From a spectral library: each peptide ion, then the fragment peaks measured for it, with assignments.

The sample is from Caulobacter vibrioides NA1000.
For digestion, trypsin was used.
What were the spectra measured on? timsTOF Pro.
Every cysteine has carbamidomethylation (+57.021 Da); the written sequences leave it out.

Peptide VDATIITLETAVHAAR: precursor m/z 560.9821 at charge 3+
• 215.102 82 <b_2>
• 215.138 47 <internal-TI>
• 246.154 33 <y_2>
• 268.164 118
• 270.107 154 <internal-DAT-18>
• 286.139 105 <b_3>
• 288.118 166 <internal-DAT>
• 310.212 89 <internal-TII-18>
• 317.192 101 <y_3>
• 326.170 33 <internal-TLE-18>
• 328.222 70 <internal-TII>
• 341.182 58
• 342.165 33
• 344.181 52 <internal-TLE>
• 351.167 62
• 354.198 72 <y_7-18^2>
• 359.192 42 <a_4>
• 369.177 206 <b_4-18>
• 383.193 200
• 387.186 114 <b_4>
• 399.260 33 <internal-ATII>
• 401.202 105 <internal-DATI>
• 411.260 45
• 427.222 59
• 429.269 51 <internal-TIIT>
• 436.250 27
• 437.227 58 <y_4-17>
• 445.228 26 <internal-TLET>
• 454.252 408 <y_4>
• 457.267 41 <internal-ITLE>
• 464.285 30
• 472.275 44 <a_5>
• 480.254 27
• 482.260 117 <b_5-18>
• 482.295 54
• 496.279 34
• 498.255 35
• 500.273 38 <b_5>
• 500.308 29
• 514.288 36
• 553.321 303 <y_5>
• 579.315 35
• 597.324 67
• 615.334 42
• 624.357 384 <y_6>
• 708.361 52
• 725.405 776 <y_7>
• 728.418 40
• 808.468 26
• 809.475 28 <b_8-18>
• 836.438 148 <y_8-18>
• 854.447 854 <y_8>
• 949.518 35 <y_9-18>
• 967.532 608 <y_9>
• 1050.569 139 <y_10-18>
• 1068.580 999 <y_10>
• 1163.653 63 <y_11-18>
• 1181.665 535 <y_11>
• 1276.731 35 <y_12-18>
• 1294.749 140 <y_12>
• 1395.798 78 <y_13>
• 1466.830 80 <y_14>
• 1563.850 32 <y_15-18>
• 1581.860 56 <y_15>
Estimated confidence: 99%

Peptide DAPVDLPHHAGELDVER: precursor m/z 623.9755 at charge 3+
• 235.117 12 <internal-PH>
• 312.155 40 <internal-PVD>
• 397.245 22
• 403.230 40 <y_3>
• 425.241 23 <internal-PVDL>
• 463.229 11 <internal-DLPH>
• 498.221 11 <b_5>
• 518.257 14 <y_4>
• 522.293 11 <internal-PVDLP>
• 631.343 25 <y_5>
• 659.350 35 <internal-PVDLPH>
• 796.413 31
• 817.405 65 <y_7>
• 867.448 28
• 888.442 65 <y_8>
• 925.459 10
• 1025.501 129 <y_9>
• 1053.510 16 <b_10>
• 1162.561 77 <y_10>
• 1172.544 17
• 1241.603 14 <y_11-18>
• 1259.615 224 <y_11>
• 1281.618 17
• 1372.699 68 <y_12>
• 1469.701 14 <y_13-18>
• 1487.724 235 <y_13>
• 1586.792 162 <y_14>
• 1596.781 10
• 1665.850 16 <y_15-18>
• 1683.849 999 <y_15>
• 1754.891 23 <y_16>
Estimated confidence: 99%

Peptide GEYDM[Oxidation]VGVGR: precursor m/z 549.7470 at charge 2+
• 247.112 73
• 249.145 84
• 304.597 107
• 317.088 81
• 323.140 76
• 350.135 108 <b_3>
• 355.552 79
• 365.199 90
• 375.183 71 <y_7^2>
• 388.230 999 <y_4>
• 389.248 103
• 419.618 71
• 424.716 105
• 430.171 85
• 434.686 95
• 444.200 111
• 447.698 112
• 447.778 85
• 449.207 71
• 450.161 116
• 452.155 73
• 465.159 229 <b_4>
• 468.209 75
• 478.234 100
• 483.154 81
• 487.300 789 <y_5>
• 489.303 80
• 499.741 127
• 500.282 85
• 501.225 81
• 502.192 153
• 509.241 79
• 519.202 93
• 520.204 228
• 520.253 100
• 522.129 76
• 531.233 87
• 544.315 129
• 559.777 97
• 570.338 565 <y_6-64>
• 578.796 100
• 585.309 106
• 586.332 134
• 588.295 77
• 609.340 90
• 613.197 77
• 616.322 87
• 634.333 621 <y_6>
• 634.354 138
• 635.804 100
• 636.333 98
• 661.173 73
• 667.348 79
• 669.278 80
• 685.362 308 <y_7-64>
• 741.338 91
• 749.355 397 <y_7>
• 749.370 432
• 796.381 79
• 848.425 371 <y_8-64>
• 888.441 132
• 912.422 217
• 912.425 466 <y_8>
• 1038.007 77
Estimated confidence: 99%

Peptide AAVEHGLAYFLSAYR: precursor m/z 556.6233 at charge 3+
• 233.162 30
• 261.157 18
• 267.109 23 <internal-EH>
• 284.147 16
• 306.117 24
• 321.156 35 <y_2-17>
• 338.182 26 <y_2>
• 342.165 27
• 343.203 15
• 351.209 14
• 361.706 14
• 381.218 15
• 392.193 14 <y_3-17>
• 409.220 152 <y_3>
• 423.195 22
• 435.231 14
• 437.221 15
• 438.216 17
• 460.239 13 <y_7^2>
• 479.229 48 <y_4-17>
• 480.249 33
• 481.260 18
• 489.238 13
• 496.251 999 <y_4>
• 498.245 14
• 506.234 23
• 508.255 47 <b_5>
• 508.278 16
• 565.273 137 <b_6>
• 576.276 16
• 579.286 26
• 579.318 30
• 582.282 16
• 592.324 20
• 607.319 33
• 609.335 911 <y_5>
• 649.354 121
• 650.327 13
• 650.360 128 <a_7>
• 678.357 231 <b_7>
• 704.384 19
• 721.389 18
• 721.402 24 <a_8>
• 742.363 19
• 749.393 503 <b_8>
• 752.377 13
• 756.401 336 <y_6>
• 763.903 21
• 790.408 21 <y_14-17^2>
• 799.374 16
• 813.384 55
• 841.430 21
• 851.448 36
• 884.462 210 <a_9>
• 912.455 325 <b_9>
• 914.466 21
• 919.470 60 <y_7>
• 970.485 23
• 990.509 24 <y_8>
• 1009.557 15
• 1031.529 34 <a_10>
• 1059.526 173 <b_10>
• 1160.616 31 <y_10>
• 1528.777 28
Estimated confidence: 99%